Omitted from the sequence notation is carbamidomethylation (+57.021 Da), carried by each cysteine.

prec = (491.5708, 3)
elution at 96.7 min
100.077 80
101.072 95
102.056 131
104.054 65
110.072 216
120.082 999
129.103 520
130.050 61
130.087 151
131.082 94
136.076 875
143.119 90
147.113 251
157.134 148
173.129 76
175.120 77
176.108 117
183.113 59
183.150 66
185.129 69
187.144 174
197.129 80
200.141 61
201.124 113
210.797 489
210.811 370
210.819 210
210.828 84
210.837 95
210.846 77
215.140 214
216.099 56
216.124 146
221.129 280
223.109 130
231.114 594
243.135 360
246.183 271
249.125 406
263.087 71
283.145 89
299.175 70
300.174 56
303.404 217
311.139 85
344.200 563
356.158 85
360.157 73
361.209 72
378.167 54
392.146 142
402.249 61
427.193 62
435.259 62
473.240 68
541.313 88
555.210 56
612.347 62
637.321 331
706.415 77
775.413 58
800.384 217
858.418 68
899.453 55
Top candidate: ASNTAEVYFEDVK
Estimated probability: 99%
Molecular formula: C65H97N15O24
Mass error: +5.1 ppm
Cleavages seen: 6 of 12
Observed mass: 1471.691 Da
Labelled peaks:
m/z 102.056: Imm-E
m/z 120.082: Imm-F
m/z 129.103: y(1)-H2O
m/z 130.087: y(1)-NH3
m/z 131.082: a(2)
m/z 136.076: Imm-Y
m/z 147.113: y(1)
m/z 246.183: y(2)
m/z 356.158: b(4)-H2O
m/z 361.209: y(3)
m/z 392.146: int(FED)
m/z 427.193: b(5)-H2O
m/z 555.210: int(YFED)
m/z 637.321: y(5)
m/z 800.384: y(6)
m/z 899.453: y(7)

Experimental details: This sample is of Drosophila melanogaster origin. The enzyme used for digestion was trypsin. Fragmented by HCD.